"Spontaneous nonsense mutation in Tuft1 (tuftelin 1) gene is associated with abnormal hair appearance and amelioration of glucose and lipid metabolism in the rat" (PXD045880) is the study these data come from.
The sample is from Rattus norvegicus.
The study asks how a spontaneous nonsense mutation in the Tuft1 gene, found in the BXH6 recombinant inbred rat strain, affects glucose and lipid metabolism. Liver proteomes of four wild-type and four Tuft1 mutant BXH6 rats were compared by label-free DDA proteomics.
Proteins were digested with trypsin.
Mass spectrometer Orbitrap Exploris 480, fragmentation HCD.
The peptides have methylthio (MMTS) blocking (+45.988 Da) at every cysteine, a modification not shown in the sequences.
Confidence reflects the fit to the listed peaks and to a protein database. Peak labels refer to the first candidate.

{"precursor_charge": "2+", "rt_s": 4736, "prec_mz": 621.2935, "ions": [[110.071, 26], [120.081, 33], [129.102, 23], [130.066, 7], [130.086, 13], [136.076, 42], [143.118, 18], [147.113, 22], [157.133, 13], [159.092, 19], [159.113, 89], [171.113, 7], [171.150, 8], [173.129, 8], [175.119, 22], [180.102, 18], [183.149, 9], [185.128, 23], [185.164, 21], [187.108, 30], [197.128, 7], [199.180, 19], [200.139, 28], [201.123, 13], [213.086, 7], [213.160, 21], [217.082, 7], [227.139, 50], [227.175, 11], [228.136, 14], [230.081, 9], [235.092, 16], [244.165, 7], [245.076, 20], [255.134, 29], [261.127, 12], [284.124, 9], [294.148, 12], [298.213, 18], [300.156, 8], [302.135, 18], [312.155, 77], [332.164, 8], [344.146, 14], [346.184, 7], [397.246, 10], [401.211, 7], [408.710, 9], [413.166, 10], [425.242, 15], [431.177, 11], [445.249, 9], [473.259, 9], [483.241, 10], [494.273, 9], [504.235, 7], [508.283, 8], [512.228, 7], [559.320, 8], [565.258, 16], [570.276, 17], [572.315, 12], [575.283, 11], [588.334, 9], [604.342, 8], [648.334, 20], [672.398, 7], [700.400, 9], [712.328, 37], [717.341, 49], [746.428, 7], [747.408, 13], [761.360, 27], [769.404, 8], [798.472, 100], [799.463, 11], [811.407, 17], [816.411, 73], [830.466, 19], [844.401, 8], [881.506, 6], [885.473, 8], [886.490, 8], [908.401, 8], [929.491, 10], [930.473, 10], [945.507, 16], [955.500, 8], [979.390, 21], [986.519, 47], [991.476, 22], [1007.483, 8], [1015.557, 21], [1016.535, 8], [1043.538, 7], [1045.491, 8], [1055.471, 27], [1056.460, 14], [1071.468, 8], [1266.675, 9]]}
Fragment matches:
m/z 159.113: a2
m/z 712.328: y6
m/z 120.081: imm(F)
m/z 187.108: b2
m/z 1055.471: y9
m/z 129.102: y1-18
m/z 991.476: y9-64
m/z 147.113: y1
m/z 648.334: y6-64
m/z 302.135: b3
m/z 811.407: y7
m/z 130.086: y1-17
m/z 747.408: y7-64
m/z 294.148: y2
m/z 431.177: b4
m/z 413.166: b4-18
m/z 284.124: b3-18
Top hit: SVDEVFGDVM[Oxidation]K - very strong
Formula: C53H84N12O20S; Calculated monoisotopic mass: 1240.5646 Da; Intensity explained: 23%; Cleavages seen: 6 of 10; From protein: UMP-CMP kinase (Cmpk1, Q4KM73); Protein positions: 180-190; Observed mass: 1240.572 Da; Residues the ladder does not order: S1-V2, F6-V9
Likely also present: IALM[Oxidation]PLLQAEK [z=2] - b2 185.128, b3 298.213, b4 445.249, y5 588.334, y7 798.472, y8 945.507